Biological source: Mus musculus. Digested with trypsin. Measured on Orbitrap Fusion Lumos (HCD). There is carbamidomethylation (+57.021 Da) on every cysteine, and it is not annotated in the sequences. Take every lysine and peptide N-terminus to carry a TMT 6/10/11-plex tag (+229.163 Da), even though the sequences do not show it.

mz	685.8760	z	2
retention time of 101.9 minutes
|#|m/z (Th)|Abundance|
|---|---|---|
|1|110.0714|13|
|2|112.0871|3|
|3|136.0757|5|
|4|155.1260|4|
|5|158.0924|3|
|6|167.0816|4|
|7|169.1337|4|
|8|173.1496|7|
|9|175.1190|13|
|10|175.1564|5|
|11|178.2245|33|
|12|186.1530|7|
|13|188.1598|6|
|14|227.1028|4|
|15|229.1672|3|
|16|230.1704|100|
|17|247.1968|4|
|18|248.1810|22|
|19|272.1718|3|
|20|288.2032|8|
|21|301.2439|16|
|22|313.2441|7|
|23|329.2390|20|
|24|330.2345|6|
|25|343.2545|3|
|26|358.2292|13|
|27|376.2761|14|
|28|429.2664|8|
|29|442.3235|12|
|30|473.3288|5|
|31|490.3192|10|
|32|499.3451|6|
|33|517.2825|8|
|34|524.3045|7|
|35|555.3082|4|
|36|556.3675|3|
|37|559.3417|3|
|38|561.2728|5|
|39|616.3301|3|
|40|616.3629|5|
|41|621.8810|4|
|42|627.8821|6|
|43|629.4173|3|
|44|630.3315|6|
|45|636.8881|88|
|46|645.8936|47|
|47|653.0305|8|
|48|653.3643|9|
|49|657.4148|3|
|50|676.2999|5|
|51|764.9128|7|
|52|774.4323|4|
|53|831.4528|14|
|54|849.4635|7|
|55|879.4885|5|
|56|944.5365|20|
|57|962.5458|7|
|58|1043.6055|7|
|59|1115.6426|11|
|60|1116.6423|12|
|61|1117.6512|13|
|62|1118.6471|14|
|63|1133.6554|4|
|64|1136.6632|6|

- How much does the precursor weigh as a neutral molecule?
  Applying (m/z − 1.00728) × 2 yields 1369.737 Da.

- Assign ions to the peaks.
  376.2761 y_1, 490.3192 y_3, 329.2390 b_1, 442.3235 b_2, 499.3451 b_3, 556.3675 b_4, 657.4148 b_5, 559.3417 y_4-H3PO4, 616.3629 y_5-H3PO4, 774.4323 y_7-H3PO4, 831.4528 y_8-H3PO4, 944.5365 y_9-H3PO4, 301.2439 a_1, 629.4173 a_5, 636.8881 p-H3PO4++, 230.1704 cleaved tag

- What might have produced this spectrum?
  VLGGTGS(+79.97)GGK
Conf.: 98%

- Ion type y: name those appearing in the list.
  y1 and y3.